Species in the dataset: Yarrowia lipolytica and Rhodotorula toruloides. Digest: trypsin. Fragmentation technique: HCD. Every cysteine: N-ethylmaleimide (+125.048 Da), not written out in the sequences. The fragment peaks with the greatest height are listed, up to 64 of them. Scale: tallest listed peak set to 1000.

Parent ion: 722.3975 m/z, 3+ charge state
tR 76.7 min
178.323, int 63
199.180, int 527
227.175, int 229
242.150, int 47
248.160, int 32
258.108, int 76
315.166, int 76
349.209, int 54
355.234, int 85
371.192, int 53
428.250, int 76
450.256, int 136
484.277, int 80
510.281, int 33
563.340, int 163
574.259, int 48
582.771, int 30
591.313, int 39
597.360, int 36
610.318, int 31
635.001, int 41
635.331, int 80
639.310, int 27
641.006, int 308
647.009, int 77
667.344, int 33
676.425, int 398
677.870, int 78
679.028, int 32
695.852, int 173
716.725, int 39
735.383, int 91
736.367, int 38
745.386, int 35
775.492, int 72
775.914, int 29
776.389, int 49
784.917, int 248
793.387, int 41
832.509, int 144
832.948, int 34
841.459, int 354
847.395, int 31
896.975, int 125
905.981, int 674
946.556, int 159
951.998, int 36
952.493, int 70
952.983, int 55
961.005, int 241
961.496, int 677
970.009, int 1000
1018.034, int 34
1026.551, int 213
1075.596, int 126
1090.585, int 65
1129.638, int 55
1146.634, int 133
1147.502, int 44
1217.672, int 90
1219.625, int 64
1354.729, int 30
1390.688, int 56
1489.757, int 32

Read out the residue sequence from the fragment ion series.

At charge 3+, a precursor m/z of 722.3975 gives a neutral mass of 2164.171 Da.

In the y series, reading runs from the C-terminus and begins at water plus a proton (19.018):
y2 248.160: +229.142 = perhaps K + T (order unknown)
y3 349.209: +101.049 = T
y4 450.256: +101.047 = T
y5 563.340: +113.084 = L/I
y6 676.425: +113.085 = L/I
y7 775.492: +99.067 = V
y8 832.509: +57.017 = G
y9 946.556: +114.047 = N
y10 1075.596: +129.040 = E
y11 1146.634: +71.038 = A
y12 1217.672: +71.038 = A
y13 1354.729: +137.057 = H
Beyond the last y ion, up to the whole peptide (MH+): 810.45 = an unread stretch

b-ion series, N-terminus onward, starting at 1.007 (a proton):
b2 227.175: +226.168 = tentatively L/I + L/I
b3 355.234: +128.059 = Q
b4 484.277: +129.043 = E
b5 597.360: +113.083 = L/I
b? 1090.585: +493.225 = an unread stretch
b? 1219.625: +129.040 = E
b? 1390.688: +171.063 = perhaps G + N (order unknown)
b? 1489.757: +99.069 = V

Given the precursor mass, the b ion at 597.360 and the y ion at 1354.729 break bonds that are 214.10 apart: perhaps D + V (order unknown)

What the steps support is (226.168 Da)QEL(214.10 Da)HAAENGVLLTT(229.142 Da); they leave the rest open. I and L are not distinguished.

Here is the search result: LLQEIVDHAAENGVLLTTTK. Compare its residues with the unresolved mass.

226.168 = LL (calculated 226.168)
214.10 = VD (calculated 214.095)
229.142 = TK (calculated 229.143)
Total: 2164.174 Da calculated, 2164.171 Da from the precursor.

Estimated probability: 99%
Matched peaks: 248.160 = y2 | 349.209 = y3 | 450.256 = y4 | 563.340 = y5 | 676.425 = y6 | 775.492 = y7 | 832.509 = y8 | 946.556 = y9 | 1075.596 = y10 | 1146.634 = y11 | 1217.672 = y12 | 1354.729 = y13 | 677.870 = y13++ | 735.383 = y14++ | 784.917 = y15++ | 841.459 = y16++ | 905.981 = y17++ | 970.009 = y18++ | 647.009 = y18+++ | 1026.551 = y19++ | 227.175 = b2 | 355.234 = b3 | 484.277 = b4 | 597.360 = b5 | 510.281 = b9++ | 1090.585 = b10 | 1219.625 = b11 | 610.318 = b11++ | 667.344 = b12++ | 1390.688 = b13 | 695.852 = b13++ | 1489.757 = b14 | 745.386 = b14++ | 775.914 = y15-H2O++ | 832.948 = y16-NH3++ | 896.975 = y17-H2O++ | 961.005 = y18-H2O++ | 961.496 = y18-NH3++ | 1018.034 = y19-NH3++ | 199.180 = a2 | 716.725 = p-NH3+++ | 242.150 = internal LQ | 258.108 = internal QE | 371.192 = internal LQE